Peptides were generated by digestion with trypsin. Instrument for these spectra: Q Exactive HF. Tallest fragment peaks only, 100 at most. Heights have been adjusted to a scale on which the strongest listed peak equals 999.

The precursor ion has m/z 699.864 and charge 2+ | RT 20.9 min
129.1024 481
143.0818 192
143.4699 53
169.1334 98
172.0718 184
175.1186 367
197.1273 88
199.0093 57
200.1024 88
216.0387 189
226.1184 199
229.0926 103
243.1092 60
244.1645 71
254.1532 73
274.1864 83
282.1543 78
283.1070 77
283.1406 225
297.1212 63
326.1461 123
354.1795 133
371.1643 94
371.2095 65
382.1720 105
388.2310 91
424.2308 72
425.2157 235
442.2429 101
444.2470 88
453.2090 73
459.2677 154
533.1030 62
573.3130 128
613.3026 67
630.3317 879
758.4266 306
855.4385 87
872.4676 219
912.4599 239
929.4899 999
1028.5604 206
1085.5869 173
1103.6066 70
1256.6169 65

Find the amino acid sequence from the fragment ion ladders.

A precursor at m/z 699.864 with charge 2+ means a neutral mass of 1397.713 Da.

Here is the y series, read from the C-terminus and starting from water plus a proton (19.018):
y1 175.1186: +156.1008 = R
y2 274.1864: +99.0678 = V
y3 388.2310: +114.0446 = N
y4 459.2677: +71.0367 = A
y5 573.3130: +114.0453 = N
y6 630.3317: +57.0187 = G
y7 758.4266: +128.0949 = K
y8 872.4676: +114.0410 = N
y9 929.4899: +57.0223 = G
y10 1028.5604: +99.0705 = V
y11 1085.5869: +57.0265 = G
End of the y ladder to MH+: 313.13 = a stretch of undetermined residues

b series, read from the N-terminus, beginning at a proton (1.007):
b2 143.0818: +142.0745 = a mass that would fit A + A
b3 200.1024: +57.0206 = G
b5 371.1643: +171.0619 = a gap that may be G + N (this step gives no order)

Between the cleavages of b 200.1024 and y 1085.5869, by the precursor mass: 114.04 = N

That gives <142.0745>GNGVGNKGNANVR; these steps do not settle the rest.

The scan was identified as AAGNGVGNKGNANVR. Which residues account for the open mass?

The gap of 142.0745 is AA, calculated 142.074.
Total: 1397.712 Da calculated, 1397.713 Da from the precursor.

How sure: firm, 99%
Ion assignments: [(175.1186, "y1"), (274.1864, "y2"), (388.2310, "y3"), (459.2677, "y4"), (573.3130, "y5"), (630.3317, "y6"), (758.4266, "y7"), (872.4676, "y8"), (929.4899, "y9"), (1028.5604, "y10"), (1085.5869, "y11"), (143.0818, "b2"), (200.1024, "b3"), (371.1643, "b5"), (371.2095, "y3-NH3"), (442.2429, "y4-NH3"), (613.3026, "y6-NH3"), (855.4385, "y8-NH3"), (912.4599, "y9-NH3"), (297.1212, "b4-NH3"), (453.2090, "b6-NH3"), (172.0718, "int. GN"), (229.0926, "int. GNG"), (243.1092, "int. AGN")]